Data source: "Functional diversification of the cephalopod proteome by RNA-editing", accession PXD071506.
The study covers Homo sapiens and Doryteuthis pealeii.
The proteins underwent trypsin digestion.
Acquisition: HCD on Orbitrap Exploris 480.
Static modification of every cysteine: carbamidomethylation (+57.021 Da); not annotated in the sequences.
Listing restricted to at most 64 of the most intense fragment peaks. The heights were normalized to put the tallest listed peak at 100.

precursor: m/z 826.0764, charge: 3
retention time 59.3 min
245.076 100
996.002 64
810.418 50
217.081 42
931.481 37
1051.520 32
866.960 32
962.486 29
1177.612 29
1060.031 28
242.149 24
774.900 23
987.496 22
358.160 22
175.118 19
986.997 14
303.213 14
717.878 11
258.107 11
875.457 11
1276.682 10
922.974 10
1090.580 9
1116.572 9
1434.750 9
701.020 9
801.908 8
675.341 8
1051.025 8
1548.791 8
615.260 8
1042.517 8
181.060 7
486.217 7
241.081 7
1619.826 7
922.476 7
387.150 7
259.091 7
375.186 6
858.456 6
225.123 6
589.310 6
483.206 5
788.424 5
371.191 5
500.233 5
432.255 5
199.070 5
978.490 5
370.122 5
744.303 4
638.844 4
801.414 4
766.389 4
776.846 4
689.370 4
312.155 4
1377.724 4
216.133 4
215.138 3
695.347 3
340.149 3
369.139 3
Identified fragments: 175.118 y1+ +R, 303.213 y2+ +K, 432.255 y3+ +E, 675.341 y5+ +NE, 788.424 y6+ +L, 875.457 y7+ +S, 962.486 y8+ +S, 1090.580 y9+ +K, 1177.612 y10+ +S, 589.310 y10++, 1276.682 y11+ +V, 638.844 y11++, 1377.724 y12+ +T, 689.370 y12++, 1434.750 y13+ +G, 717.878 y13++, 1548.791 y14+ +N, 774.900 y14++, 1619.826 y15+ +A, 810.418 y15++, 866.960 y16++ +I, 931.481 y17++ +E, 996.002 y18++ +E, 1060.031 y19++ +Q, 1116.572 y20++ +L, 245.076 b2+ +DE, 358.160 b3+ +L, 486.217 b4+ +Q, 615.260 b5+ +E, 744.303 b6+ +E, 766.389 y14-NH3++, 801.414 y15-H2O++, 801.908 y15-NH3++, 922.476 y17-H2O++, 922.974 y17-NH3++, 986.997 y18-H2O++, 987.496 y18-NH3++, 1051.025 y19-H2O++, 1051.520 y19-NH3++, 340.149 b3-H2O+, 217.081 a2+, 216.133 int SK, 241.081 int EE-H2O, 242.149 int LQ, 258.107 int QE, 259.091 int EE, 369.139 int QEE-H2O, 371.191 int ELQ, 387.150 int QEE, 500.233 int ELQE
Putative IDs: {"DELQEEIANGTVSKSSLNEEKR": "99%"}
PTMs: none | Precursor error: -0.6 ppm | Explained intensity: 91% | Bond coverage: 19 of 21 | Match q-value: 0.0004 | Source protein: Non-muscle myosin II heavy chain (Q8SWQ7) | Order not shown by the fragments: D1-E2, N18-E19